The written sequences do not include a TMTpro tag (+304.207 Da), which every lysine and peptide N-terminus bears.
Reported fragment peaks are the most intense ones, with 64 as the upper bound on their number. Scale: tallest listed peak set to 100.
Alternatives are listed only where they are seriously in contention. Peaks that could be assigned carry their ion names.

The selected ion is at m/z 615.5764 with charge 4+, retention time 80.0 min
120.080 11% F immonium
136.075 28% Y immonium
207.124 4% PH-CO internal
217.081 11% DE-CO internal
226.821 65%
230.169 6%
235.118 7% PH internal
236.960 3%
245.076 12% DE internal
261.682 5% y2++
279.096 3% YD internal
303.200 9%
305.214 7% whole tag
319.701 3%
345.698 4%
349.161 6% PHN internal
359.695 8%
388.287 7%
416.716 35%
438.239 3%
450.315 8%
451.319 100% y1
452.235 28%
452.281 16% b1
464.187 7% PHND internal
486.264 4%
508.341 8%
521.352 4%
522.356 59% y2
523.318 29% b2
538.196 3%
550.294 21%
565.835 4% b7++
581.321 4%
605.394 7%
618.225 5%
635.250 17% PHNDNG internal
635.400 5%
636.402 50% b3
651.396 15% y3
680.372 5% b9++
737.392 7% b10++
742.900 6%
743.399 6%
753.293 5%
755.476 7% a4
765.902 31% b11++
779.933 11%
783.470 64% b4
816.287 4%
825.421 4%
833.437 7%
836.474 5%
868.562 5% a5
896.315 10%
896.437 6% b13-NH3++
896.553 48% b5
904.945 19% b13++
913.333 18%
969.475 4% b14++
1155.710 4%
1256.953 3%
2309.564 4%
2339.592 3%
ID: FAIFIPHNDNGYDEAK - 99%
Mods: only the fixed ones; Formula: C101[13C]14H169N23[15N]4O32; Mass error: -0.5 ppm; Intensity explained: 64%; Bonds covered: 12 of 15; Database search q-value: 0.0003; Organism: Bdellovibrio bacteriovorus

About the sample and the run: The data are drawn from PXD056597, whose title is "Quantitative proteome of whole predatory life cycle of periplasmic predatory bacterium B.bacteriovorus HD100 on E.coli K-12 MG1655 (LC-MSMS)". The biological source of the sample is Bdellovibrio bacteriovorus HD100. Sample conditions: strain: HD100 and K-12 MG1655; material: cell pellet; genotype: wild type; medium: Ca/HEPES buffer. Digestion of the proteins employed trypsin. Recorded on Orbitrap Fusion Lumos.